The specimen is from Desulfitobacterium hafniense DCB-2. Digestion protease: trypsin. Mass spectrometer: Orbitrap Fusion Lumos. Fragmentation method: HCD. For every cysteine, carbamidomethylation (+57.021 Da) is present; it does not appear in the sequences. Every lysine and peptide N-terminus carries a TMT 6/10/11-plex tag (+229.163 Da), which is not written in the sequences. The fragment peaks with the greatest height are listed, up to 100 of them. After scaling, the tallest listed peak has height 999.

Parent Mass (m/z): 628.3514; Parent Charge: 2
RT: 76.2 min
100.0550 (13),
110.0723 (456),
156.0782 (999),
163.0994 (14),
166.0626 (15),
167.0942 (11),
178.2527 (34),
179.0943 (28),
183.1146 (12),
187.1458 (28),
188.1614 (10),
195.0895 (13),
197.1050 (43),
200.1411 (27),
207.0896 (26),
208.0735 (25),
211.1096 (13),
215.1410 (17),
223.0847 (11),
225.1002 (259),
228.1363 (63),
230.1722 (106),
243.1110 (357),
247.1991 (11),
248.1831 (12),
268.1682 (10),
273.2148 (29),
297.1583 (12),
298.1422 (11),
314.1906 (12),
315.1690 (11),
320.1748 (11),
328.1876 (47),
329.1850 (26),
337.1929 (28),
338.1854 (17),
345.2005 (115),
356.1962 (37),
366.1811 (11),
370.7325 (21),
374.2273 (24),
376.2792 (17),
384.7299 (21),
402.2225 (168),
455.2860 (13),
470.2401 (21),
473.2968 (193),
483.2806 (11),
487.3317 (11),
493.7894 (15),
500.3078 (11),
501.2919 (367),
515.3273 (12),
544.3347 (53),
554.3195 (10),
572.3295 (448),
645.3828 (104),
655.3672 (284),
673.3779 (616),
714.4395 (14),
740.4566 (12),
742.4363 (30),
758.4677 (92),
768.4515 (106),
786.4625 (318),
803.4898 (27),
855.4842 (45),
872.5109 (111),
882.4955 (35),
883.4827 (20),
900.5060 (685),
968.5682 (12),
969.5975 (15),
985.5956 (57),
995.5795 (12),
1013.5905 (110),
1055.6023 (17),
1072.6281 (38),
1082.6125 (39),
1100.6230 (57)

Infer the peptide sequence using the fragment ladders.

A neutral mass of 1254.688 Da follows from the precursor at m/z 628.3514 with charge 2+.

y series, read from the C-terminus, beginning at water plus a proton (19.018):
y1 156.0782: +137.0604 = H
y2 243.1110: +87.0328 = S
y3 356.1962: +113.0852 = L/I
y4 470.2401: +114.0439 = N
Between the last y ion and the whole peptide (MH+): 785.46 = an open gap

b fragments, read from the N-terminus, starting with one proton (1.007):
b1 345.2005: +344.1932 = D with the terminal +229.16
b2 402.2225: +57.0220 = G
b3 501.2919: +99.0694 = V
b4 572.3295: +71.0376 = A
b5 673.3779: +101.0484 = T
b6 786.4625: +113.0846 = L/I
b7 900.5060: +114.0435 = N
b8 1013.5905: +113.0845 = L/I
b9 1100.6230: +87.0325 = S
Between the last b ion and the whole peptide (MH+ - H2O): 137.06 = H

Spectrum assigned to DGVATLNLSH (calc. 1254.677 Da). The ladders do not distinguish L from I.

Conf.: 0.99
Ions assigned: y1 +H (156.0782) | y2 +S (243.1110) | y3 +L (356.1962) | y4 +N (470.2401) | b1 +D (345.2005) | b2 +G (402.2225) | b3 +V (501.2919) | b4 +A (572.3295) | b5 +T (673.3779) | b6 +L (786.4625) | b7 +N (900.5060) | b8 +L (1013.5905) | b9 +S (1100.6230) | y2-H2O (225.1002) | y3-H2O (338.1854) | b3-H2O (483.2806) | b4-H2O (554.3195) | b5-H2O (655.3672) | b6-H2O (768.4515) | b7-H2O (882.4955) | b7-NH3 (883.4827) | b8-H2O (995.5795) | b9-H2O (1082.6125) | a2 (374.2273) | a3 (473.2968) | a4 (544.3347) | a5 (645.3828) | a6 (758.4677) | a7 (872.5109) | a8 (985.5956) | a9 (1072.6281) | internal TL-CO (187.1458) | internal LN-CO (200.1411) | internal TL (215.1410) | internal LN (228.1363) | internal NLS-H2O (297.1583) | internal NLS (315.1690) | internal TLN (329.1850) | imm(H) (110.0723) | cleaved tag (230.1722)